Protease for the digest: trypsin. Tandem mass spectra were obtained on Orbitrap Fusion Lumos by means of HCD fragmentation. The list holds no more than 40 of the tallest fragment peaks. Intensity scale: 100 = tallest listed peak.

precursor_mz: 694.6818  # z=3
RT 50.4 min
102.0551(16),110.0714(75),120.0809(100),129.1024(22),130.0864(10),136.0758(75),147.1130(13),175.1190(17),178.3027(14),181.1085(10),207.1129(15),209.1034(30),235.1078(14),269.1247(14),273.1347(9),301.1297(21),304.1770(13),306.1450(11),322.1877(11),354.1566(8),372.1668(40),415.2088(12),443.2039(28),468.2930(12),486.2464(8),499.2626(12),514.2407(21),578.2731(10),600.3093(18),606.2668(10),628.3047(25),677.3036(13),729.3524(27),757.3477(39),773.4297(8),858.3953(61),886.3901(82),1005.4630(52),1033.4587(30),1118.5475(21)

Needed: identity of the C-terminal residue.
Lysine, symbol K.

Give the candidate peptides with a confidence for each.
* ERVNEEEFIYAAYHAIK | 0.99

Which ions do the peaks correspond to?
147.1130 is y1, 468.2930 is y4, 773.4297 is y7, 499.2626 is b4, 628.3047 is b5, 757.3477 is b6, 886.3901 is b7, 1033.4587 is b8, 129.1024 is y1-18, 130.0864 is y1-17, 269.1247 is b2-17, 306.1450 is b5-17^2, 102.0551 is a1, 600.3093 is a5, 729.3524 is a6, 858.3953 is a7, 1005.4630 is a8, 181.1085 is HA-28 internal, 207.1129 is YA-28 internal, 209.1034 is HA internal, 235.1078 is YA internal, 273.1347 is YH-28 internal, 301.1297 is YH internal, 322.1877 is HAI internal, 372.1668 is AYH internal, 443.2039 is AAYH internal, 110.0714 is imm. H, 120.0809 is imm. F, 136.0758 is imm. Y

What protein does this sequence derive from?
Cryptocyanin (O3P69_003805, A0AAW0UDB6), residues 132 to 148 (not unique: other genes encoding it, 8).